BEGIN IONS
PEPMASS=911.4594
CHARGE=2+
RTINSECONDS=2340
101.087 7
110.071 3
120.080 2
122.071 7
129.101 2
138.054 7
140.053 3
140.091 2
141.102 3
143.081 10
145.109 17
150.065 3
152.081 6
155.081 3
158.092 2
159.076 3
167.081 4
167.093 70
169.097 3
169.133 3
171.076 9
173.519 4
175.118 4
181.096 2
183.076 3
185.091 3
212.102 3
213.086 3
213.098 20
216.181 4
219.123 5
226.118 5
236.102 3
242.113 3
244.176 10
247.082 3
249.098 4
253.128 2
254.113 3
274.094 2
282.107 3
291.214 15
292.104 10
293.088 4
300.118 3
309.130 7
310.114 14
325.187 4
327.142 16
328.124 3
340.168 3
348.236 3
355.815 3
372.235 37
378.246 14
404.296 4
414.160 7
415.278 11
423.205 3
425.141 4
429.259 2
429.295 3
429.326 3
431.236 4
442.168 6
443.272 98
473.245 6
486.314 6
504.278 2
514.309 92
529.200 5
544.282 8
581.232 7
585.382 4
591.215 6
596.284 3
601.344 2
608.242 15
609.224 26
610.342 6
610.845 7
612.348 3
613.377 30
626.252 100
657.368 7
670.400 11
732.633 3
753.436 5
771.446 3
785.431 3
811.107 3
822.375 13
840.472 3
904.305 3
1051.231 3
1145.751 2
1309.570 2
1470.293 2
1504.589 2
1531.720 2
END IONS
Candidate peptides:
  (itraq4)-VQAAVGTSAAPVPSDNH(cam): good, 90%
Modifications: an iTRAQ 4-plex tag on the N-terminus and carbamidomethylation on H17
Calculated monoisotopic mass: 1820.9139 Da
Precursor mass error: -5.3 ppm
Bond coverage: 13 of 16
Organism: Homo sapiens
Measured neutral mass: 1820.904 Da
Order not shown by the fragments: S8-A10, P11-V12
Peak annotations: [(213.098, "y1+"), (327.142, "y2+"), (442.168, "y3+"), (529.200, "y4+"), (626.252, "y5+"), (822.375, "y7+"), (244.176, "b1+"), (372.235, "b2+"), (443.272, "b3+"), (514.309, "b4+"), (613.377, "b5+"), (670.400, "b6+"), (771.446, "b7+"), (309.130, "y2-H2O+"), (310.114, "y2-NH3+"), (425.141, "y3-NH3+"), (608.242, "y5-H2O+"), (609.224, "y5-NH3+"), (753.436, "b7-H2O+"), (840.472, "b8-H2O+"), (216.181, "a1+"), (415.278, "a3+"), (486.314, "a4+"), (585.382, "a5+"), (141.102, "internal-AP-CO"), (143.081, "internal-AA"), (159.076, "internal-GT"), (167.081, "internal-PS-H2O"), (169.097, "internal-AP"), (185.091, "internal-PS"), (282.107, "internal-PSD-H2O"), (300.118, "internal-PSD"), (414.160, "internal-PSDN"), (110.071, "immonium H"), (145.109, "whole tag")]

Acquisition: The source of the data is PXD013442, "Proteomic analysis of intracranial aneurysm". The analysed material came from Homo sapiens. Sample conditions: material: brain vessel tissue; groups in itraq mix: control and three intracranial aneurysm subgroups (pooled). Proteins were cut into peptides with trypsin. Spectra were recorded on LTQ Orbitrap using HCD fragmentation.